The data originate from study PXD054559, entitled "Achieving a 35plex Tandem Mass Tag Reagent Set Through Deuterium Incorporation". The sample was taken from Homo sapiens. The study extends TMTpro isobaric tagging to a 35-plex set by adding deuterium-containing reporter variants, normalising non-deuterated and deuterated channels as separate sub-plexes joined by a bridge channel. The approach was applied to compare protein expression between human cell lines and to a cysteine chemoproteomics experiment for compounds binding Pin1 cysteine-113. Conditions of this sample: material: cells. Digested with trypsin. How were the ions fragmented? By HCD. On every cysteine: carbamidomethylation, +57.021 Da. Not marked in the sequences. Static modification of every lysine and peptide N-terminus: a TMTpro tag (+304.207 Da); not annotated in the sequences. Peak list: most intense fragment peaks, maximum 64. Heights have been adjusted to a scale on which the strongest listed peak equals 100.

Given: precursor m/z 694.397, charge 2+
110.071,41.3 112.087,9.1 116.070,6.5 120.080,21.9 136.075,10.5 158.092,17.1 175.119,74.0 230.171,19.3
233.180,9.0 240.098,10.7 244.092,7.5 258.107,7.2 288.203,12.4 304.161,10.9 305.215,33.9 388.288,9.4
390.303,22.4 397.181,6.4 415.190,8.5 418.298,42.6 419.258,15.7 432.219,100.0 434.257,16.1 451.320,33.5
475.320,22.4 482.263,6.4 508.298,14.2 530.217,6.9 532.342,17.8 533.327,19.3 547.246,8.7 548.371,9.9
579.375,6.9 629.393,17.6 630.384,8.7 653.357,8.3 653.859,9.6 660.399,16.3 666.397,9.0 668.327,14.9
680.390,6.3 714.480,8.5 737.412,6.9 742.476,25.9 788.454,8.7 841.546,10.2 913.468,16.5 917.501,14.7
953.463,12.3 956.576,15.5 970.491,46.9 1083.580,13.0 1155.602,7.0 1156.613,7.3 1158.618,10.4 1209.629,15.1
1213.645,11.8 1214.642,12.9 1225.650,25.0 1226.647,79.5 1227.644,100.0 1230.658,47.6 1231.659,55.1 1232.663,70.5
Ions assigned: y1 +R 175.12, y2 +E 304.16, y3 +Q 432.22, y4 +D 547.25, y8 913.47, y9 +G 970.49, b1 +L 418.30, b2 +G 475.32, b4 +PG 629.39, b5 +L 742.48, b6 +V 841.55, b7 +D 956.58, y1-NH3 158.09, y3-NH3 415.19, y4-NH3 530.22, y9-NH3 953.46, a1 390.30, a5 714.48, int(PGLVD) 482.26, imm(R-NH3) 112.09, cleaved tag 305.22
Possible sequences:
  LGPGLVDQER, 99%
Calculated monoisotopic mass: 1386.7792 Da; Share of listed intensity explained: 38%; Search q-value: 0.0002; Residues the ladder does not order: P3-G4